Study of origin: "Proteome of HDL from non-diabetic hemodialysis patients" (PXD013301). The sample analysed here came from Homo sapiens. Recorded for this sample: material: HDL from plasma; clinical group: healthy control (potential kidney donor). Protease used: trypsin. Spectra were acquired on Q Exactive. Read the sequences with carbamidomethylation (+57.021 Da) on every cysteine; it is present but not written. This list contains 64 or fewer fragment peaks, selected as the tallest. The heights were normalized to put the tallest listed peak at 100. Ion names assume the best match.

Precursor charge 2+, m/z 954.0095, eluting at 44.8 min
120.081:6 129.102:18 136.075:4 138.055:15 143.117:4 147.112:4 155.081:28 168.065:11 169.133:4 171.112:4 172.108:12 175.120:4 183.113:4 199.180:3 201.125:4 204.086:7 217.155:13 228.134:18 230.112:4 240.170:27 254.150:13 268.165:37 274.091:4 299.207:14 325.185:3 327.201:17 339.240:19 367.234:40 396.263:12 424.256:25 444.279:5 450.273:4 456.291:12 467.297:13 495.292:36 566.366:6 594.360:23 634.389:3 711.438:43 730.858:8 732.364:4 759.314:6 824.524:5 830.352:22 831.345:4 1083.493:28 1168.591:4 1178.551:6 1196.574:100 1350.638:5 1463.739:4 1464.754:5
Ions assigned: 217.155 y2 +VV | 444.279 y5 +VGA | 711.438 y8 +PGI | 824.524 y9 +I | 759.314 b7 | 830.352 b8 +A | 1083.493 b11 +PGV | 1196.574 b12 +I | 1350.638 b14 +PG | 1463.739 b15 +I | 732.364 b15^2 | 327.201 y4-18 | 1178.551 b12-18 | 228.134 int(VGA) | 254.150 int(PGV) | 268.165 int(IPG) | 325.185 int(APGV) | 367.234 int(PGVI) | 424.256 int(PGIVG) | 495.292 int(PGIVGA) | 1464.754 b15 M+1
Plausible peptides:
* KEGEEADAPGVIPGIVGAVV (90%)
Formula: C84H139N21O29 | Monoisotopic mass: 1906.0048 Da | Precursor mass error: -0.2 ppm | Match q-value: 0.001 | Measured neutral mass: 1906.004 Da | Specificity: one end was not made by the enzyme